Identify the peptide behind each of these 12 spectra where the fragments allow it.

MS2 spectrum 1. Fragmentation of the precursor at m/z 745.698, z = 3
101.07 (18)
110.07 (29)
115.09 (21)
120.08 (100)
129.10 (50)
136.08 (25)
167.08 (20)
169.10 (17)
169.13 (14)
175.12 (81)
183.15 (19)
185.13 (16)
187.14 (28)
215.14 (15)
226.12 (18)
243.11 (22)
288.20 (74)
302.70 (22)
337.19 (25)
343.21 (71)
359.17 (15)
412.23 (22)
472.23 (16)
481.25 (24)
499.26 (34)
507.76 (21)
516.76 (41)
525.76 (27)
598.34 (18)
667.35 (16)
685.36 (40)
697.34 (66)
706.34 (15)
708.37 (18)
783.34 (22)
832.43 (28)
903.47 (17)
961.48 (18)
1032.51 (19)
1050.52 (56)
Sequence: TLGPHTTPSSALAAFSVSS[Phospho]PAR (95%)
Peak assignments: 110.07: imm(H); 120.08: imm(F); 169.10: internal-PA; 175.12: y(1); 185.13: internal-AL; 187.14: a(2); 215.14: b(2); 343.21: y(3); 412.23: y(4)-H3PO4; 499.26: y(5)-H3PO4; 516.76: b(11)-H2O²⁺; 525.76: b(11)²⁺; 598.34: y(6)-H3PO4; 685.36: y(7)-H3PO4; 708.37: b(7); 783.34: y(7); 832.43: y(8)-H3PO4; 903.47: y(9)-H3PO4; 961.48: b(10)-H2O; 1032.51: b(11)-H2O; 1050.52: b(11)

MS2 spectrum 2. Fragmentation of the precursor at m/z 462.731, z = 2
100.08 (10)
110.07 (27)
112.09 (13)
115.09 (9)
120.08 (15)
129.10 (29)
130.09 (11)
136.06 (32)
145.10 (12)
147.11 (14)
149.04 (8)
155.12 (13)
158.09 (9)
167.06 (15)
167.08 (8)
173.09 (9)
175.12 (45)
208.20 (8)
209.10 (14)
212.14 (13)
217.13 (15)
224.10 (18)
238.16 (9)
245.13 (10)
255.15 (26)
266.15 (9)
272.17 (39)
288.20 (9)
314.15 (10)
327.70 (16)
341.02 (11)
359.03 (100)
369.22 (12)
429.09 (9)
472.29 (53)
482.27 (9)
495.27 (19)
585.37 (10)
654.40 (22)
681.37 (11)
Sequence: ATS[Phospho]ISIPR (99%)
Peak assignments: 112.09: imm(R-NH3); 145.10: a(2); 158.09: y(1)-NH3; 173.09: b(2); 175.12: y(1); 255.15: y(2)-NH3; 272.17: y(2); 327.70: y(6)-H3PO4²⁺; 472.29: y(4); 585.37: y(5); 654.40: y(6)-H3PO4

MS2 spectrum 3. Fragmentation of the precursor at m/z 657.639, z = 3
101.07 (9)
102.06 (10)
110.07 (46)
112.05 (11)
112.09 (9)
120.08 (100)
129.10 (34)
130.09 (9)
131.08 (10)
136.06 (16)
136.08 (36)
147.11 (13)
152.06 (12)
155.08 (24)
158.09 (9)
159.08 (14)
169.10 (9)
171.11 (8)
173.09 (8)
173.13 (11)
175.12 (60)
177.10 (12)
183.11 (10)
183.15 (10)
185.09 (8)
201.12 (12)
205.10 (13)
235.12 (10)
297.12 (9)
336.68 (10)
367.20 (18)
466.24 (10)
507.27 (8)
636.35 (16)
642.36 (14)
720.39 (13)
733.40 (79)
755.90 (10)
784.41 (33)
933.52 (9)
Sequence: S[Phospho]GHSSASGSSLSLPGLSFGR (25%); alternatively SGHSS[Phospho]ASGSSLSLPGLSFGR (20%); alternatively SGHS[Phospho]SASGSSLSLPGLSFGR (15%); alternatively SGHSSAS[Phospho]GSSLSLPGLSFGR (10%); alternatively something else (30%)
Peak assignments (first sequence): 110.07: imm(H); 112.09: imm(R-NH3); 120.08: imm(F); 131.08: internal-SA-CO; 155.08: internal-PG; 158.09: y(1)-NH3; 159.08: internal-SA; 171.11: internal-GL; 173.13: internal-SL-CO; 175.12: y(1); 177.10: internal-FG-CO; 183.11: internal-SL-H2O; 201.12: internal-SL; 205.10: internal-FG; 367.20: y(7)²⁺; 466.24: y(4); 636.35: y(6); 733.40: y(7); 933.52: y(9)

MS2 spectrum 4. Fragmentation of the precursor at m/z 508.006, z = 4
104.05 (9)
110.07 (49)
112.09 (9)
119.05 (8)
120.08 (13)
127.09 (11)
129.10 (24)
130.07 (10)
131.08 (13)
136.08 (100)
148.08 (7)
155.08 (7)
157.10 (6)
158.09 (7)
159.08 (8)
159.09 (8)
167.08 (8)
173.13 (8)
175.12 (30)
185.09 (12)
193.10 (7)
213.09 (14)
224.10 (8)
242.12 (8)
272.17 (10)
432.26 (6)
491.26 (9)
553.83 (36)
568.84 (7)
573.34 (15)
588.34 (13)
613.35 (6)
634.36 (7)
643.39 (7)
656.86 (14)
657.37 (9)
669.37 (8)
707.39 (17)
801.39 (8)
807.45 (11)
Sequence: YGPSITHS[Phospho]PPRAPGVTGVR (85%); alternatively something else (15%)
Peak assignments: 110.07: imm(H); 112.09: imm(R-NH3); 127.09: internal-GP-CO; 129.10: internal-GV-CO; 131.08: internal-TG-CO; 136.08: imm(Y); 155.08: internal-GP; 157.10: internal-GV; 158.09: y(1)-NH3; 159.08: internal-TG; 167.08: internal-PS-H2O; 175.12: y(1); 185.09: internal-PS; 193.10: a(2); 224.10: internal-GPS-H2O; 242.12: internal-GPS; 432.26: y(4); 553.83: y(11)²⁺; 588.34: y(6); 656.86: y(13)-H3PO4²⁺; 707.39: y(14)-H3PO4²⁺; 807.45: y(16)-H3PO4²⁺

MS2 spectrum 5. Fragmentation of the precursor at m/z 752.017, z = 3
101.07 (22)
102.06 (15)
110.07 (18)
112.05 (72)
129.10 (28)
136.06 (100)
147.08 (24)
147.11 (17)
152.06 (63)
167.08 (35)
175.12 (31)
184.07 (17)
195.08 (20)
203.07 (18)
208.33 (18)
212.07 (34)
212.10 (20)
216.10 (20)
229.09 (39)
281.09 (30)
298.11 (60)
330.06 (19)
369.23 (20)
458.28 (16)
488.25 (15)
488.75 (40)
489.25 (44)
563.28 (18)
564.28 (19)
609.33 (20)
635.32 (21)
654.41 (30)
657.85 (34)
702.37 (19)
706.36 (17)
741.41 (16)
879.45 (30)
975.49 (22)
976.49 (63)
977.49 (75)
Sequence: EY[Phospho]RFLDPY[Phospho]IRSLTAPPR (15%); alternatively EY[Phospho]RFLDPYIRS[Phospho]LTAPPR (10%); alternatively EYRFLDPY[Phospho]IRS[Phospho]LTAPPR (5%); alternatively something else (70%)
Peak assignments (first sequence): 102.06: a(1); 175.12: y(1); 369.23: y(3); 654.41: y(6)

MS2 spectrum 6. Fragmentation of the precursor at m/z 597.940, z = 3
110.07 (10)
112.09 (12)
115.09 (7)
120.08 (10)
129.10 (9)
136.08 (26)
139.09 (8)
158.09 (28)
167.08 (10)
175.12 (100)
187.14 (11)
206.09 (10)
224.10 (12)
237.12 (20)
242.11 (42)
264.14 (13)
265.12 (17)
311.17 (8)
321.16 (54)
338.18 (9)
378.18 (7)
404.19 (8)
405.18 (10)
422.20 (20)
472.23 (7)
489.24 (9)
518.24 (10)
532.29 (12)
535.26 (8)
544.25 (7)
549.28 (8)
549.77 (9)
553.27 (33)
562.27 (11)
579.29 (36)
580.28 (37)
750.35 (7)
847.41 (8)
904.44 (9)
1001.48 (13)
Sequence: LTNPTS[Phospho]PPGPNFNAER (60%); alternatively LT[Phospho]NPTSPPGPNFNAER (20%); alternatively LTNPT[Phospho]SPPGPNFNAER (10%)
Peak assignments (first sequence): 112.09: imm(R-NH3); 120.08: imm(F); 158.09: y(1)-NH3; 175.12: y(1); 187.14: a(2); 311.17: b(3)-H2O; 489.24: y(4); 544.25: internal-PNFNA; 549.77: y(10)²⁺; 750.35: y(6); 847.41: y(7); 904.44: y(8); 1001.48: y(9)

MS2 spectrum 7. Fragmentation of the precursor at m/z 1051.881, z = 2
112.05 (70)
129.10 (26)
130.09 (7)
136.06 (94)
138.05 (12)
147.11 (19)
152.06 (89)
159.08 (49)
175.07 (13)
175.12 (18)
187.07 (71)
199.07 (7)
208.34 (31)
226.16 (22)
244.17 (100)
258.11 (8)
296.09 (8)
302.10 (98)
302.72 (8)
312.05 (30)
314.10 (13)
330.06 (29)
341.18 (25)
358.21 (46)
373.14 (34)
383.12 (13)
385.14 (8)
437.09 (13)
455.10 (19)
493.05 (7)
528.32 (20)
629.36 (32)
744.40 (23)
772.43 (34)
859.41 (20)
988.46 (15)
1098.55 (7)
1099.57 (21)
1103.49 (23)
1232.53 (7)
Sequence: DADAES[Phospho]DSEDEDDTGLNPK (75%); alternatively DADAESDS[Phospho]EDEDDTGLNPK (25%)
Peak assignments (first sequence): 129.10: y(1)-H2O; 130.09: y(1)-NH3; 147.11: y(1); 159.08: a(2); 187.07: b(2); 226.16: y(2)-H2O; 244.17: y(2); 258.11: internal-ADA; 302.10: b(3); 341.18: y(3)-NH3; 358.21: y(3); 373.14: b(4); 528.32: y(5); 629.36: y(6); 744.40: y(7); 859.41: y(8); 988.46: y(9); 1103.49: y(10); 1232.53: y(11)

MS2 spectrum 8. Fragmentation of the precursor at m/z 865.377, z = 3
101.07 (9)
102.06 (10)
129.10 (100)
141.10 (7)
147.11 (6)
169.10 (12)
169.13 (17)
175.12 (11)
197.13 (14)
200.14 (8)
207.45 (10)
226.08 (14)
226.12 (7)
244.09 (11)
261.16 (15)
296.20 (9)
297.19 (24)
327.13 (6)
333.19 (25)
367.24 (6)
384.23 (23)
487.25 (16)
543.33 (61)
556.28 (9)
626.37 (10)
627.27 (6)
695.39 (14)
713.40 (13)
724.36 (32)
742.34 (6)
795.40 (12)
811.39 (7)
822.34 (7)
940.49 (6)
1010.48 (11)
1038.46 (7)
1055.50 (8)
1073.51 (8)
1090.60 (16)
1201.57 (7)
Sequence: ENTSGPRPYAQTGVS[Phospho]GTST[Phospho]PIGTR (70%); alternatively ENTSGPRPYAQTGVSGT[Phospho]ST[Phospho]PIGTR (10%); alternatively ENTSGPRPYAQTGVS[Phospho]GTS[Phospho]TPIGTR (5%); alternatively something else (15%)
Peak assignments (first sequence): 101.07: imm(Q); 102.06: a(1); 175.12: y(1); 226.08: b(2)-H2O; 244.09: b(2); 327.13: b(3)-H2O; 333.19: y(3); 543.33: y(5); 626.37: y(6)-H3PO4; 713.40: y(7)-H3PO4; 742.34: b(7); 811.39: y(7); 1038.46: y(10)-H3PO4; 1055.50: b(10)-H2O; 1073.51: b(10); 1201.57: b(11)

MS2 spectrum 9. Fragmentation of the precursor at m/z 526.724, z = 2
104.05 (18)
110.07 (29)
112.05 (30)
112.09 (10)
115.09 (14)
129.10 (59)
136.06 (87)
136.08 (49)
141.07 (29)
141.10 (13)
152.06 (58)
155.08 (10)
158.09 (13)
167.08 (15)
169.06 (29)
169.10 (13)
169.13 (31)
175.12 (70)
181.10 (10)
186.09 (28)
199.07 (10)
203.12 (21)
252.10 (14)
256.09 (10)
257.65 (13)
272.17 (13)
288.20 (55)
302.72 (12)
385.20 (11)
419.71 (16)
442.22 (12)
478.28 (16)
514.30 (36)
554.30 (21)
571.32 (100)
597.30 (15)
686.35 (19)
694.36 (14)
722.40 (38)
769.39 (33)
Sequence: ANT[Phospho]DGPEIR (99%)
Peak assignments: 112.09: imm(R-NH3); 155.08: internal-GP; 158.09: a(2); 169.06: b(2)-NH3; 175.12: y(1); 186.09: b(2); 257.65: y(4)²⁺; 288.20: y(2); 385.20: y(7)-H3PO4²⁺; 442.22: y(8)-H3PO4²⁺; 514.30: y(4); 571.32: y(5); 686.35: y(6); 769.39: y(7)-H3PO4

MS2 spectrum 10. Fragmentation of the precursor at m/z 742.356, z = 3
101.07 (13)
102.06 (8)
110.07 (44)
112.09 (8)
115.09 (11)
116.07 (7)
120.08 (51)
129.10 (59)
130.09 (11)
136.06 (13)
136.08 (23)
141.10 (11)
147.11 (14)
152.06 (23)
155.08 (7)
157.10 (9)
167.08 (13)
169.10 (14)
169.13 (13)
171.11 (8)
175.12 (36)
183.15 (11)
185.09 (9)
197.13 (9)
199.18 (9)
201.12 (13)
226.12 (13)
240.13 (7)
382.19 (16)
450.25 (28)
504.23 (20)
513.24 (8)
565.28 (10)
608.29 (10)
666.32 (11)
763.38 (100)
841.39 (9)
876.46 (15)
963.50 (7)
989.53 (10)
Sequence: ESHGFTLS[Phospho]PSLLIPTDFQR (60%); alternatively ES[Phospho]HGFTLSPSLLIPTDFQR (20%); alternatively ESHGFT[Phospho]LSPSLLIPTDFQR (15%); alternatively ESHGFTLSPS[Phospho]LLIPTDFQR (5%)
Peak assignments (first sequence): 101.07: imm(Q); 102.06: a(1); 110.07: imm(H); 112.09: imm(R-NH3); 120.08: imm(F); 157.10: internal-PS-CO; 167.08: internal-PS-H2O; 175.12: y(1); 185.09: internal-PS; 201.12: internal-SL; 382.19: y(6)²⁺; 450.25: y(3); 513.24: b(10)-H3PO4²⁺; 565.28: y(4); 666.32: y(5); 763.38: y(6); 841.39: b(8)-H3PO4; 876.46: y(7); 989.53: y(8)

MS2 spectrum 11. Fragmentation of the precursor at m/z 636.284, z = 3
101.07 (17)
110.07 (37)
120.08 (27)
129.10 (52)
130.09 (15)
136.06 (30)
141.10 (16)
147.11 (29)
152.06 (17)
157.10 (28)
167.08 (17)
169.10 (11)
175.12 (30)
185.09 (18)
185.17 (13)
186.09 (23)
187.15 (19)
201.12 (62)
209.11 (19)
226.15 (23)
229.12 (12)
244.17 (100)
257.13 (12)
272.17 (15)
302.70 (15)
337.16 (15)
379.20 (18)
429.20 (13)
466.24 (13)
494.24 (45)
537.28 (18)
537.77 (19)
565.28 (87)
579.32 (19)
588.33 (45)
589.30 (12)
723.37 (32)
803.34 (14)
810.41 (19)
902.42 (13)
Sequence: DIQHAPGS[Phospho]NPSSGFSTPK (90%); alternatively DIQHAPGSNPS[Phospho]SGFSTPK (5%)
Peak assignments (first sequence): 101.07: imm(Q); 110.07: imm(H); 120.08: imm(F); 129.10: y(1)-H2O; 130.09: y(1)-NH3; 141.10: internal-AP-CO; 147.11: y(1); 157.10: internal-PS-CO; 167.08: internal-PS-H2O; 169.10: internal-AP; 185.09: internal-PS; 201.12: a(2); 209.11: internal-HA; 226.15: y(2)-H2O; 229.12: b(2); 244.17: y(2); 337.16: internal-QHA; 466.24: a(4); 494.24: b(4); 537.28: a(5); 565.28: b(5); 579.32: y(5); 723.37: y(7); 810.41: y(8); 902.42: b(9)-H3PO4

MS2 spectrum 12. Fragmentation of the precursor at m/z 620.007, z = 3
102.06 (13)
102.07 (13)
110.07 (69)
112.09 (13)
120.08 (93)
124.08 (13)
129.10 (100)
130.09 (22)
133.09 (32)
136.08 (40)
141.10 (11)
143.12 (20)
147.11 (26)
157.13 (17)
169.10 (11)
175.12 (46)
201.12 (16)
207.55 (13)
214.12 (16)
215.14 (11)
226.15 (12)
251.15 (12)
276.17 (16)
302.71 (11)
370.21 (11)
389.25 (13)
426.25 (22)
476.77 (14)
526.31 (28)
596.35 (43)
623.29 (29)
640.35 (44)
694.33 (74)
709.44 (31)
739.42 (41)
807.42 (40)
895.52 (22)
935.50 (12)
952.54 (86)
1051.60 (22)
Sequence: RSS[Phospho]IVALVGGVVNHLTR (55%); alternatively RS[Phospho]SIVALVGGVVNHLTR (45%)
Peak assignments (first sequence): 110.07: imm(H); 112.09: imm(R-NH3); 175.12: y(1); 214.12: internal-VN; 215.14: internal-LT; 251.15: internal-HL; 276.17: y(2); 370.21: y(6)²⁺; 389.25: y(3); 426.25: b(4)-H3PO4; 476.77: y(9)²⁺; 526.31: y(4); 596.35: b(6)-H3PO4; 623.29: b(5); 640.35: y(5); 694.33: b(6); 709.44: b(7)-H3PO4; 739.42: y(6); 807.42: b(7); 895.52: y(8); 935.50: y(9)-NH3; 952.54: y(9); 1051.60: y(10)

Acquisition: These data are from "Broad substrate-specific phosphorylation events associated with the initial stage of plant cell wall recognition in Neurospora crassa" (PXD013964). This one is from Neurospora crassa. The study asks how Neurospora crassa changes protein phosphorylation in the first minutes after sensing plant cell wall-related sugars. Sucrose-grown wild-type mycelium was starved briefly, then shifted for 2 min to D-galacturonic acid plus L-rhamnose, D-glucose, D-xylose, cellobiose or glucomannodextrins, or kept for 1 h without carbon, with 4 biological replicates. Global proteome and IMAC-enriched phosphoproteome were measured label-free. Cleavage enzyme: trypsin. The measurements were made on Q Exactive.